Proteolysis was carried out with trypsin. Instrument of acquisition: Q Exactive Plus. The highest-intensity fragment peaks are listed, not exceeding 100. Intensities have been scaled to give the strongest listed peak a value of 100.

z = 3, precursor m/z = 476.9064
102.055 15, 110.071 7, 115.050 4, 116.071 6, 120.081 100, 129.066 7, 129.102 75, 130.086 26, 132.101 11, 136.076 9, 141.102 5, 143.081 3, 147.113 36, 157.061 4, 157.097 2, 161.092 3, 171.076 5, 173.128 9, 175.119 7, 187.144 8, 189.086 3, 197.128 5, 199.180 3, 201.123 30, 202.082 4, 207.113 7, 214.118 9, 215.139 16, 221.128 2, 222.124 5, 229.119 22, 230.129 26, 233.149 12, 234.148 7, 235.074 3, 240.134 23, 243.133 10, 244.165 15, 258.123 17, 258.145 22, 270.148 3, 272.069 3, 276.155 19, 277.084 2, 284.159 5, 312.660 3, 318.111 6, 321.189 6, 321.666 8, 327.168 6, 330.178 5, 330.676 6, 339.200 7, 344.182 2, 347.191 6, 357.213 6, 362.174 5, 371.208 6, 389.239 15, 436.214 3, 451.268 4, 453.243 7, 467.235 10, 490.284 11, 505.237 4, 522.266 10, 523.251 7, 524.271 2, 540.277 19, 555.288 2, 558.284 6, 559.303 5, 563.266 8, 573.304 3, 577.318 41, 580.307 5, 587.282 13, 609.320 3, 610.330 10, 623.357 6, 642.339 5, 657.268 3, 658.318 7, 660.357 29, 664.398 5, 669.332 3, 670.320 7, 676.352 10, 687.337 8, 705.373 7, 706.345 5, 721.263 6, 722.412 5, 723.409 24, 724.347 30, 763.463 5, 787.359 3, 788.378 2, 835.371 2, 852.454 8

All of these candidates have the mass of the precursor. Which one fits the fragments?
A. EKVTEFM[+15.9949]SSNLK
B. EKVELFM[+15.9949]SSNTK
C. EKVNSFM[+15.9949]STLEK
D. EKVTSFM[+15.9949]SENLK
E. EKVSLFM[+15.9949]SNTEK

(C)

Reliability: 99%
Marked peaks: 102.06 is a1, 120.08 is F immonium, 129.10 is y1-H2O, 130.09 is y1-NH3, 147.11 is y1, 240.13 is b2-H2O, 258.15 is b2, 276.16 is y2, 339.20 is b3-H2O, 344.18 is int. TLE, 357.21 is b3, 389.24 is y3, 436.21 is y7++, 453.24 is b4-H2O, 490.28 is y4, 540.28 is b5-H2O, 558.28 is b5, 559.30 is y5-H2O, 577.32 is y5, 660.36 is y6-CH4SO, 706.35 is y6-H2O, 724.35 is y6, 835.37 is b7-NH3